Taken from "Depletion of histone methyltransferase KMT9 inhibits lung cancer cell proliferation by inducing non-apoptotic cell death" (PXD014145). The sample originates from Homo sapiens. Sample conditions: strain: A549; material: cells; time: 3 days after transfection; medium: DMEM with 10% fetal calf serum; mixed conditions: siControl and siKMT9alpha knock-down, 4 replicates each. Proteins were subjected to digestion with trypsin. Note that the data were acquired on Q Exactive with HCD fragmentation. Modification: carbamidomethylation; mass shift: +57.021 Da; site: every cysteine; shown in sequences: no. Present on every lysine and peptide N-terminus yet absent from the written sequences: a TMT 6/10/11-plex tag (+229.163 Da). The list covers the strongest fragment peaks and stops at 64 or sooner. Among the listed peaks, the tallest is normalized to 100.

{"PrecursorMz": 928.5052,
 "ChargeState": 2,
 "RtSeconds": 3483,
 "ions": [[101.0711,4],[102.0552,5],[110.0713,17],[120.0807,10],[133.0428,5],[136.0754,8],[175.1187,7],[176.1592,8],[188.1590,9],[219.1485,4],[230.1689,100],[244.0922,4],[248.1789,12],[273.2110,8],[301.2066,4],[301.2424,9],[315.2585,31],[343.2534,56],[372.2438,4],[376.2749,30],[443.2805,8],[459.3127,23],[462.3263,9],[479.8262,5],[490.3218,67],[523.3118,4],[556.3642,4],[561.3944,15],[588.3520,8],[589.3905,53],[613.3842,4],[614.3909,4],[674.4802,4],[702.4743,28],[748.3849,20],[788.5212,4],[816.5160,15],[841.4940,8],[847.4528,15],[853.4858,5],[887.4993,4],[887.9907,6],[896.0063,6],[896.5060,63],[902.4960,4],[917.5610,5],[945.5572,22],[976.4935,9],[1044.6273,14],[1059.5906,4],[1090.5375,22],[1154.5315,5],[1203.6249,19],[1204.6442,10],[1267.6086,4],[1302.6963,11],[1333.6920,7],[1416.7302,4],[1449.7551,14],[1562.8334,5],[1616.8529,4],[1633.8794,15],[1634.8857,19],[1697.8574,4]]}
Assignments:
y_1 376.27
y_2 523.31
y_7 1154.53
y_8 1267.61
b_1 343.25
b_2 490.32
b_3 589.39
b_4 702.47
b_5 816.52
b_6 945.56
b_7 1044.63
b_9 1333.69
y_2-CH4SO 459.31
y_3-CH4SO 588.35
y_4-CH4SO 748.38
y_5-CH4SO 847.45
y_6-CH4SO 976.49
y_7-CH4SO 1090.54
y_8-CH4SO 1203.62
y_9-CH4SO 1302.70
y_10-CH4SO 1449.76
b_10-CH4SO 1416.73
a_1 315.26
a_2 462.33
a_3 561.39
a_4 674.48
a_5 788.52
a_6 917.56
prec-CH4SO++ 896.51
int NE 244.09
imm E 102.06
imm F 120.08
imm C(cam) 133.04
whole tag 230.17
Proposed sequence: LFVINEVCEM[+15.9949]K
Posterior probability: 99%
Modifications: oxidation on M10; Monoisotopic mass: 1854.9989 Da; Species: Homo sapiens; Precursor neutral mass: 1854.996 Da; Order not shown by the fragments: C8-E9